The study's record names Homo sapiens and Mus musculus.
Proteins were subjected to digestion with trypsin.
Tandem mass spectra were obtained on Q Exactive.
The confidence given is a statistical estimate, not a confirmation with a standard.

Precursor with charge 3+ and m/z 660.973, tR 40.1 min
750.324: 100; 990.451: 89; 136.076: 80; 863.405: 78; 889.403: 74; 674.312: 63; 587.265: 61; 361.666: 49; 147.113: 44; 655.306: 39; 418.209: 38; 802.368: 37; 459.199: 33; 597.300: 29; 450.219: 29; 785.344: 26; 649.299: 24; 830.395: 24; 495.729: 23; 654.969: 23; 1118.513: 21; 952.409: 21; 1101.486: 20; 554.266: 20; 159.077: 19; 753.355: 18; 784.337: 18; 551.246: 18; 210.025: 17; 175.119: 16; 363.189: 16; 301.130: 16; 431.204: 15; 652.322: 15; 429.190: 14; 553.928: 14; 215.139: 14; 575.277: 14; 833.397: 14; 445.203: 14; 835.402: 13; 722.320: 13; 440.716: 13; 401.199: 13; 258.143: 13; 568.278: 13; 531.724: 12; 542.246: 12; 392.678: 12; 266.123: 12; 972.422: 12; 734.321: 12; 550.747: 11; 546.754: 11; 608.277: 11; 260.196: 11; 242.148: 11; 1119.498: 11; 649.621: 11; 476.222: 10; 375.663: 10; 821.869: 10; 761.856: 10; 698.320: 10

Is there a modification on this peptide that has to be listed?
No, none to report.

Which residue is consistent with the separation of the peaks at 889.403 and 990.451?
The gap equals 101.048 and corresponds to threonine (T), which has a residue mass of 101.048.

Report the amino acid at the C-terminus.
K, that is, lysine.

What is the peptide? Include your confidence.
1) SAYHQYLQTSQSHSSEK: secure

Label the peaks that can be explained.
136.076 [Y immonium] | 147.113 [y1+] | 159.077 [b2+] | 242.148 [LQ internal] | 258.143 [y2-H2O+] | 266.123 [HQ internal] | 301.130 [YH internal] | 363.189 [y3+] | 375.663 [b6++] | 392.678 [y7-H2O++] | 429.190 [YHQ internal] | 431.204 [a4+] | 445.203 [y8++] | 450.219 [y4+] | 459.199 [b4+] | 495.729 [y9++] | 546.754 [b9++] | 550.747 [y10-H2O++] | 551.246 [y10-NH3++] | 553.928 [y14+++] | 554.266 [y14+++ 13C] | 587.265 [b5+] | 654.969 [prec-H2O+++] | 655.306 [prec-NH3+++] | 674.312 [y6+] | 750.324 [b6+] | 753.355 [y13-NH3++] | 761.856 [y13++] | 785.344 [y7-NH3+] | 802.368 [y7+] | 821.869 [y14-NH3++] | 830.395 [y14++] | 863.405 [b7+] | 889.403 [y8+] | 990.451 [y9+] | 1101.486 [y10-NH3+] | 1118.513 [y10+]